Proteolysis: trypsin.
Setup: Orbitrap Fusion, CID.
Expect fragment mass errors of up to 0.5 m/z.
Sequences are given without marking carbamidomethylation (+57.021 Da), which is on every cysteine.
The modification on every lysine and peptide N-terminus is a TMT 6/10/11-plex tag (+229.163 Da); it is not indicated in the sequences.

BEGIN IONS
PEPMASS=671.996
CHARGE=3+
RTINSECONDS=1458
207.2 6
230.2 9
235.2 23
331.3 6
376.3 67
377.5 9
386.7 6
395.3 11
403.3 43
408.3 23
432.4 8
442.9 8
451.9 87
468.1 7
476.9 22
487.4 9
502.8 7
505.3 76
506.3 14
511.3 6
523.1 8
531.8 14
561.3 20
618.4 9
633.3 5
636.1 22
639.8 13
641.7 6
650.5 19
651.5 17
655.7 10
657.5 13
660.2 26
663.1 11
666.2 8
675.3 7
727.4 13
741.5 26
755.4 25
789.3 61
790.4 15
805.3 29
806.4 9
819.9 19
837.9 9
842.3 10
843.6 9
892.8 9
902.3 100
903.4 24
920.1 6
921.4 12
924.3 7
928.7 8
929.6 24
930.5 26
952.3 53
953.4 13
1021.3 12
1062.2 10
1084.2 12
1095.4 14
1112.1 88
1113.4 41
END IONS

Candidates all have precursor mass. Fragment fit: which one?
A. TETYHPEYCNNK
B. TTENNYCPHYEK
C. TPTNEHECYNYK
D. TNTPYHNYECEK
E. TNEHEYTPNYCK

TTENNYCPHYEK (B). Counting the matched b and y ions gives 6 for A, 19 for B, 5 for C, 8 for D and 5 for E.

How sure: firm, 99%
Assigned peaks: y1 (376.3) | y2 (505.3) | y4 (805.3) | y5 (902.3) | y5++ (451.9) | y6 (1062.2) | y6++ (531.8) | y9++ (727.4) | y11++ (842.3) | b1 (331.3) | b3 (561.3) | b4 (675.3) | b5 (789.3) | b6 (952.3) | b6++ (476.9) | b7 (1112.1) | b10++ (755.4) | b11++ (819.9) | y4++ or y7-H2O+++ (403.3) | precursor-H2O+++ (666.2) | y2 M+1 (506.3) | b5 M+1 (790.4) | y4 M+1 (806.4) | y5 M+1 (903.4) | b6 M+1 (953.4)